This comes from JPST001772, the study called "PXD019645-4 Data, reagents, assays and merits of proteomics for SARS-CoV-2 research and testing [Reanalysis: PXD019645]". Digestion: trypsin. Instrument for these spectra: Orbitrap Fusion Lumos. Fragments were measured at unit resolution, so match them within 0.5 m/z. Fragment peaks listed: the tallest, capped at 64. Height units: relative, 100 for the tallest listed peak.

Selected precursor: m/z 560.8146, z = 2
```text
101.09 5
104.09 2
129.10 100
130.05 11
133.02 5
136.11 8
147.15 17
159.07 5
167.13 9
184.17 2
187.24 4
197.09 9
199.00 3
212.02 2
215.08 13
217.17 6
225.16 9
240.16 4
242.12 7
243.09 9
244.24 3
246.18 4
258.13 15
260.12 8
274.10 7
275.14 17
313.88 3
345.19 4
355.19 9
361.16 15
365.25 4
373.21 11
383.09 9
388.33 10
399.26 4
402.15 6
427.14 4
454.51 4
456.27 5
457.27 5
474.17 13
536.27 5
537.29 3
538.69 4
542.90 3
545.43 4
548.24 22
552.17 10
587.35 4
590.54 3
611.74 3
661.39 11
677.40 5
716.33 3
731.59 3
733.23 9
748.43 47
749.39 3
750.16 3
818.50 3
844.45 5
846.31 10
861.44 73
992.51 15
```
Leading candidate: KMISLC(cam)LQK
Assignment confidence: very strong, 99%
Modified residues: carbamidomethylation on C6; Formula: C48H89N13O13S2; Theoretical neutral mass: 1119.6144 Da; Error: +0.2 ppm; Backbone bonds with an ion: 8 of 8; Stretches of unproven order: none
Matched peaks: 147.15 y1 | 275.14 y2 | 388.33 y3 | 548.24 y4 | 661.39 y5 | 748.43 y6 | 861.44 y7 | 992.51 y8 | 260.12 b2 | 373.21 b3 | 733.23 b6 | 846.31 b7 | 129.10 y1-H2O | 258.13 y2-NH3 | 844.45 y7-NH3 | 242.12 b2-H2O | 243.09 b2-NH3 | 355.19 b3-H2O | 716.33 b6-NH3 | 101.09 a1 | 345.19 a3 | 104.09 imm. M | 749.39 y6 13C